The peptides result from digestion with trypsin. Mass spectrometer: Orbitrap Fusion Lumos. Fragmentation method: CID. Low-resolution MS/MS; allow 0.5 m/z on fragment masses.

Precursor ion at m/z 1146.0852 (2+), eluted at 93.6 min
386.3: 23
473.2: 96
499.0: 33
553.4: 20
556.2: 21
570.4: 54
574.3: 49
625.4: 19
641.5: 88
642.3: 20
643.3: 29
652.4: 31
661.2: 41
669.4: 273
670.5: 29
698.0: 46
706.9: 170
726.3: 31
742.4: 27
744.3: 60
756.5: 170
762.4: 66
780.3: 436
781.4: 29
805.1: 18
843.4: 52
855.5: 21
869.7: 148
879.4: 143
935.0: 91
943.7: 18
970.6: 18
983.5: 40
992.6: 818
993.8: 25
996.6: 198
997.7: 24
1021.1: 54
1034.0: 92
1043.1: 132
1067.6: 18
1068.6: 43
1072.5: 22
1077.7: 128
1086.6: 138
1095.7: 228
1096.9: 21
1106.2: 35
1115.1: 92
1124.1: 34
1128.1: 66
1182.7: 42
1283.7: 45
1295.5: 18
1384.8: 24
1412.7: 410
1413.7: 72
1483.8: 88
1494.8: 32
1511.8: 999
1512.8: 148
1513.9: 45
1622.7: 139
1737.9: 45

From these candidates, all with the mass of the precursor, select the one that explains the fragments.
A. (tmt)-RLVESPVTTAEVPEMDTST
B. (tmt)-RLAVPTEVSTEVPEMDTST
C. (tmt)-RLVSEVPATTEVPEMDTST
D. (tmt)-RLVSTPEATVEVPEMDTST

(tmt)-RLAVPTEVSTEVPEMDTST, choice B. Totals of matched b and y ions: 17 for A, 24 for B, 18 for C and 17 for D.

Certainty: 0.99
Labelled peaks: b1 = 386.3, b3-NH3 = 553.4, b3 = 570.4, a4 = 641.5, b4-NH3 = 652.4, b4 = 669.4, b4 isotope = 670.5, b11++ = 706.9, b12++ = 756.5, y7-H2O = 762.4, y7 = 780.3, y7 isotope = 781.4, b14++ = 869.7, y8 = 879.4, b15++ = 935.0, b16++ = 992.6, b7 = 996.6, b7 isotope = 997.7, b17-H2O++ = 1034.0, b17++ = 1043.1, b8-H2O = 1077.7, b18++ = 1086.6, b8 = 1095.7, b9 = 1182.7, b10 = 1283.7, a11 = 1384.8, b11 = 1412.7, b11 isotope = 1413.7, a12 = 1483.8, b12-NH3 = 1494.8, b12 = 1511.8, b12 isotope = 1512.8, y15 = 1622.7, b14 = 1737.9